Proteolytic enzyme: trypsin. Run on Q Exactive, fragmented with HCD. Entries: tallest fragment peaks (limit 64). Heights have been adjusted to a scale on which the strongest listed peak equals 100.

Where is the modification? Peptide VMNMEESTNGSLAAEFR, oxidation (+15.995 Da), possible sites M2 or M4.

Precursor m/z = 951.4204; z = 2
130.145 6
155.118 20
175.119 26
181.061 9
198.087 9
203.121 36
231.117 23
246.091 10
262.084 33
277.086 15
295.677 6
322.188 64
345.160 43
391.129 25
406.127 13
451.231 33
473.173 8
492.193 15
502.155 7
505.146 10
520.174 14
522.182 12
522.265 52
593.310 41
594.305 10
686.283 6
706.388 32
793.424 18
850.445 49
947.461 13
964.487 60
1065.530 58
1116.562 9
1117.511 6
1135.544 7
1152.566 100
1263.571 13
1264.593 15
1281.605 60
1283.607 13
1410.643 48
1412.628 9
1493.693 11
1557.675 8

The modified site is M4, giving VMNM(+15.99)EESTNGSLAAEFR. When tested against b2 at 231.117, b3 at 345.160 and y14 at 1557.675, the placement at M4 holds and the placement at M2 does not.

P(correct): 0.99
Marked peaks:
ion	m/z
y1	175.119
a2	203.121
b2	231.117
int. MN	246.091
int. NM(+15.99)	262.084
int. M(+15.99)E	277.086
y2	322.188
b3	345.160
int. NM(+15.99)E	391.129
int. M(+15.99)EE	406.127
y3	451.231
b4	492.193
int. NM(+15.99)EE	520.174
y4	522.265
y5	593.310
b6-CH4SO	686.283
y6	706.388
y7	793.424
y8	850.445
y9-NH3	947.461
y9	964.487
y10	1065.530
y11-NH3	1135.544
y11	1152.566
y12-NH3	1264.593
y12	1281.605
y13	1410.643
y14-CH4SO	1493.693
y14	1557.675